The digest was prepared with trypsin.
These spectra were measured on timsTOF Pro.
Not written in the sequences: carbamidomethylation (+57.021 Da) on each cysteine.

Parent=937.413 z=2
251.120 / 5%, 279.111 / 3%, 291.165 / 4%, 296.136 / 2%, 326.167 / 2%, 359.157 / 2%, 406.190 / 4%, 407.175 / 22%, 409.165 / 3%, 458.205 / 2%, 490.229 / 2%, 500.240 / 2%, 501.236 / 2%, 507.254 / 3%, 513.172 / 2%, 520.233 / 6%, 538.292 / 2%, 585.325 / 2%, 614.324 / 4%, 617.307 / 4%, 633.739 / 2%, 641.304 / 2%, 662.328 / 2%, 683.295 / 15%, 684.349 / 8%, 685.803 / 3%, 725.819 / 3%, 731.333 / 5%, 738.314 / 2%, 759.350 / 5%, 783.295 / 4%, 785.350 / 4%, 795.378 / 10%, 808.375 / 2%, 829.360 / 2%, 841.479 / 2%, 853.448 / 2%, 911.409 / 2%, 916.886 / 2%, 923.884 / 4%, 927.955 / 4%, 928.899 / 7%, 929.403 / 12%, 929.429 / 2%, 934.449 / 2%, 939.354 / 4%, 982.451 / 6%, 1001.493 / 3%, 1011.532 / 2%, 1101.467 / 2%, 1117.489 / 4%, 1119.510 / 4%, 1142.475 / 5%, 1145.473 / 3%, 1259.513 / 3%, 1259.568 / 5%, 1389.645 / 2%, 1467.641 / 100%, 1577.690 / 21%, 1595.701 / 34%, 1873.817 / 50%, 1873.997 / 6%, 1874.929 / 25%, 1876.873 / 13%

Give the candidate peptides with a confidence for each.
1. MFQPLDCADIYNDGSK, high, 99%

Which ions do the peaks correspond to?
a2 = 251.12 | b2 = 279.11 | y3 = 291.17 | y4 = 406.19 | b3 = 407.18 | y5 = 520.23 | b5 = 617.31 | y6 = 683.30 | y12²⁺ = 685.80 | y13-NH3²⁺ = 725.82 | y8 = 911.41 | p-NH3²⁺ = 928.90 | p-NH3²⁺ isotope = 929.40 | y9 = 982.45 | y10 = 1142.48 | y13 = 1467.64 | y14-H2O = 1577.69 | y14 = 1595.70 | p = 1873.82

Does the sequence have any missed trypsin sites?
No site was missed.

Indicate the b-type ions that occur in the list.
b2, b3 and b5.

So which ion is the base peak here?
Ion: y13. m/z: 1467.641. Corresponds to the last 13 residues (PLDCADIYNDGSK), charge 1+.